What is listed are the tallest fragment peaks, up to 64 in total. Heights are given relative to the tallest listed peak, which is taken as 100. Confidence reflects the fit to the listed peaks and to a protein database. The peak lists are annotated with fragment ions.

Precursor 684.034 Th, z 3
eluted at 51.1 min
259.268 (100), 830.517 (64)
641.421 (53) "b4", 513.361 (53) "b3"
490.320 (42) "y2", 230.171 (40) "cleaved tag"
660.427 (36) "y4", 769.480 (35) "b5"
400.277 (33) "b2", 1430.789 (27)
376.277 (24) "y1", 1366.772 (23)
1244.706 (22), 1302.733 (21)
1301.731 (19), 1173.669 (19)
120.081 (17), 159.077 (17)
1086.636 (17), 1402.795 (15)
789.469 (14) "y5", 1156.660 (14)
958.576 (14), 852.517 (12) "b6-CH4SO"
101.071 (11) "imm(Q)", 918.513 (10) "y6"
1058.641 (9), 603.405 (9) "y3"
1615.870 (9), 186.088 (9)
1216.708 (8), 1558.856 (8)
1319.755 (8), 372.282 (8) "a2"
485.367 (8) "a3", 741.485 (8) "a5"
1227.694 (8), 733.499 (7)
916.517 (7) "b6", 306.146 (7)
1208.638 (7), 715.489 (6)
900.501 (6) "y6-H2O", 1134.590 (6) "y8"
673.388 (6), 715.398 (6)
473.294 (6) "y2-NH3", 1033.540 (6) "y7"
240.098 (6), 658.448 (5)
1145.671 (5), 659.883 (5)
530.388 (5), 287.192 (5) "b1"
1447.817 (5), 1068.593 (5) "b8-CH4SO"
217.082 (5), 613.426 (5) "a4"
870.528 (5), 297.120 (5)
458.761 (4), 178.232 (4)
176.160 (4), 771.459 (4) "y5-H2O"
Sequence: [TMT6plex]-GLIQQM[Oxidation]TDEEGLNK[TMT6plex]
Chance of being right: 99%
Lower-ranked matches: none
Theoretical neutral mass: 2049.0818 Da; Matched intensity: 45%; Bonds covered: 13 of 13; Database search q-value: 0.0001; From protein: Tyrosine--tRNA ligase 1 (tyrS1, P22326); Location: 12-25; Neutral mass: 2049.080 Da; Residues whose order the peaks leave open: none

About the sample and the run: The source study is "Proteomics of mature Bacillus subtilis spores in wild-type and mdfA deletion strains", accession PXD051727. The sample was sourced from Bacillus subtilis PY79. The digest was prepared with trypsin. Which instrument? Orbitrap Fusion.